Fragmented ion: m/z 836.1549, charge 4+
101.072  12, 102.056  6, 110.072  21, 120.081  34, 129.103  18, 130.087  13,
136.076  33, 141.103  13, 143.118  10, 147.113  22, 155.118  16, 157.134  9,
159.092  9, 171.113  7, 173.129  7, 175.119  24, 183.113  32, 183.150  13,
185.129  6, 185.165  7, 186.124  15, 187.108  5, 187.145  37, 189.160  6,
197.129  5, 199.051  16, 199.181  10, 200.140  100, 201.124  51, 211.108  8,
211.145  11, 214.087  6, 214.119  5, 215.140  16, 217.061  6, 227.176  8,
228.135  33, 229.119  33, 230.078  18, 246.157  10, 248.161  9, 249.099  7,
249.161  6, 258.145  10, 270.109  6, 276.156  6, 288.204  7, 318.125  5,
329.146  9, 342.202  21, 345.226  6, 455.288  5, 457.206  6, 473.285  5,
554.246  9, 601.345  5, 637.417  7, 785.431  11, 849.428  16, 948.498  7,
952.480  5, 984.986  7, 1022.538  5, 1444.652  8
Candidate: NINDVDTALSFYHM[+15.9949]AGASLDK[+114.0429]VTM[+15.9949]QQVAR
ID confidence: probable, 90%
Could also be: -
PTMs: oxidation on M14, a diglycine remnant of ubiquitin on K21 and oxidation on M24
Theoretical neutral mass: 3340.5816 Da
Explained intensity: 38%
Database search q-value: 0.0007
Organism: Homo sapiens
Measured neutral mass: 3340.590 Da
Assigned peaks: {"200.140": "a2", "120.081": "imm. F", "136.076": "imm. Y", "228.135": "b2", "175.119": "y1", "110.072": "imm. H", "849.428": "y7", "101.072": "imm. Q", "785.431": "y7-CH4SO", "246.157": "y2", "329.146": "NDV internal", "211.108": "b2-NH3", "948.498": "y8", "457.206": "b4", "345.226": "y3", "601.345": "y5", "473.285": "y4"}

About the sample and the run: Derived from Homo sapiens. Conditions of this sample: strain: U2OS; material: cells; treatment: MG132 (proteasome inhibitor); dose: 10 µM; time: 4 h; medium: DMEM with 10% fetal bovine serum; extract: diGly (K-ε-GG) antibody enrichment; fraction: pool P2. Proteins were digested with trypsin. The instrument was Q Exactive, and the fragmentation method was HCD.